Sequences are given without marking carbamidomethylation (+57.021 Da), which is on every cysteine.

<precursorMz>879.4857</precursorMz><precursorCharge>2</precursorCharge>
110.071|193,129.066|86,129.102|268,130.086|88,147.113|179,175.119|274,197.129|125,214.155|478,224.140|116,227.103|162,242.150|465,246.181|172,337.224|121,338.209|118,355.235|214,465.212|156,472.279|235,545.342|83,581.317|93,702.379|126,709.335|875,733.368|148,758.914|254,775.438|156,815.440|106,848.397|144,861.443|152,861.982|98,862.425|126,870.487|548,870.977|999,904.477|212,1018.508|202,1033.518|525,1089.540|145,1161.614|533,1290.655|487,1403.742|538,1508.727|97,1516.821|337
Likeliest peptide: QIILEKEETEELKR
Confidence in the match: 99%
Mods: none
Chemical formula: C76H132N20O27
Share of listed intensity explained: 63%
Bonds covered: 9 of 13
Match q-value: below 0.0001
Protein: X-ray repair cross-complementing protein 6 (XRCC6, P12956)
Protein positions: 326-339
Neutral mass: 1756.957 Da
Peak assignments: y1 at 175.119, a2 at 214.155, b2-H2O at 224.140, b2 at 242.150, b3-H2O at 337.224, b3-NH3 at 338.209, b3 at 355.235, y4 at 545.342, y11++ at 702.379, y12++ at 758.914, y6 at 775.438, precursor-H2O++ at 870.487, precursor-NH3++ at 870.977, y7 at 904.477, y8 at 1033.518, y9 at 1161.614, y10 at 1290.655, y11 at 1403.742, y12 at 1516.821

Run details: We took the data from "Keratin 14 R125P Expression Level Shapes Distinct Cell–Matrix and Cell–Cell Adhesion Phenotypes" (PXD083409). The sample analysed here came from Homo sapiens. Digest: trypsin. These spectra were measured on Q Exactive HF.